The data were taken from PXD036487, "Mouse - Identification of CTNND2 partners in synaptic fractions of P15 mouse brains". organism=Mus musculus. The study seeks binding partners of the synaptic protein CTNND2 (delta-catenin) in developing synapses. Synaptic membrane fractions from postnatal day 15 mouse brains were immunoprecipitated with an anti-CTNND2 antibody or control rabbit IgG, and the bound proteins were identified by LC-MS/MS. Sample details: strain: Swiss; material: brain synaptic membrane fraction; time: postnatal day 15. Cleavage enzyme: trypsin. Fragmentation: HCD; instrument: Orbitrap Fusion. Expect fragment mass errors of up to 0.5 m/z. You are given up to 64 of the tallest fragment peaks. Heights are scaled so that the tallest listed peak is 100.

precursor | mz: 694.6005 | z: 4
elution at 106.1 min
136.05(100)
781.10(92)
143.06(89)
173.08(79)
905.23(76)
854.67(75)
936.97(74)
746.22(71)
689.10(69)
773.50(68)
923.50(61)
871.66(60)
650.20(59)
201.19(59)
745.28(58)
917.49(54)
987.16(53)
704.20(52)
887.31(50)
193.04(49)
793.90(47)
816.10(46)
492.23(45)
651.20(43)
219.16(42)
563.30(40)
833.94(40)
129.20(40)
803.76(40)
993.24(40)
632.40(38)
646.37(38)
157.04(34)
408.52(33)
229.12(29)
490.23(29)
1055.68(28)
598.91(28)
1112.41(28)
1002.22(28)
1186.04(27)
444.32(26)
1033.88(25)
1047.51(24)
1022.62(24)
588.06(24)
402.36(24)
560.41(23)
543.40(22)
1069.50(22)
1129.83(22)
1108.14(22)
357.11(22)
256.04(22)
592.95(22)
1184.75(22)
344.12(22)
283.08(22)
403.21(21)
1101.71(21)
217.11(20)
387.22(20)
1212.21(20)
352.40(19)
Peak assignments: 402.36 -> y3 +VRK, 773.50 -> y6 +HSF, 387.22 -> y6(2+), 689.10 -> y11(2+), 745.28 -> y12(2+) +L, 781.10 -> y13(2+) +A, 854.67 -> y14(2+) +F, 993.24 -> y16(2+) +NY, 157.04 -> b2 +VG, 490.23 -> b5 +MDS, 905.23 -> b9, 1002.22 -> b18(2+), 129.20 -> a2 or y1-18, 136.05 -> imm(Y)
Ranking:
- VGMDSTTVNYFALFEVIN[Deamidated]HSFVRK	likely, 70%